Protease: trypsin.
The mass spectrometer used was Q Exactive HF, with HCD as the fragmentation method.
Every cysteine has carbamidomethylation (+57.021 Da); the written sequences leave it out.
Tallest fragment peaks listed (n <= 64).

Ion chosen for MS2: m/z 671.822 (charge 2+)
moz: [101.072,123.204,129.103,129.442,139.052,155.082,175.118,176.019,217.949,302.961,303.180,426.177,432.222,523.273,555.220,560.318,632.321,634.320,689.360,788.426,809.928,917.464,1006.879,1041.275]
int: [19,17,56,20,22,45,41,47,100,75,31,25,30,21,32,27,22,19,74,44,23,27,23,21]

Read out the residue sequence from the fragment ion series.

For precursor m/z 671.822 and charge 2+: neutral mass 1341.629 Da.

From the C-terminus, the y series, with water plus one proton (19.018) as its origin:
y1 175.118: +156.100 = R
y2 303.180: +128.062 = Q
y3 432.222: +129.042 = E
y4 560.318: +128.096 = K
y5 689.360: +129.042 = E
y6 788.426: +99.066 = V
y7 917.464: +129.038 = E
From the final y ion to the full peptide (MH+): 425.17 = an open gap

We read the b series from the N-terminus, starting from a proton (1.007):
b? 426.177: +425.170 = an open gap
b? 555.220: +129.043 = E

That gives <gap 425.170>EVEKEQR; these steps do not settle the rest.

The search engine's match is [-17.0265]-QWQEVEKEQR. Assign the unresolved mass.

The gap of 425.170 is [-17.0265]-QWQ, calculated 425.170.
Its calculated mass is 1341.631 Da, and the precursor gives 1341.629.

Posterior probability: 99%
Matched peaks:
* 175.118 = y1
* 303.180 = y2
* 432.222 = y3
* 560.318 = y4
* 689.360 = y5
* 788.426 = y6
* 917.464 = y7
* 523.273 = y8++
* 426.177 = b3
* 555.220 = b4
* 101.072 = immonium Q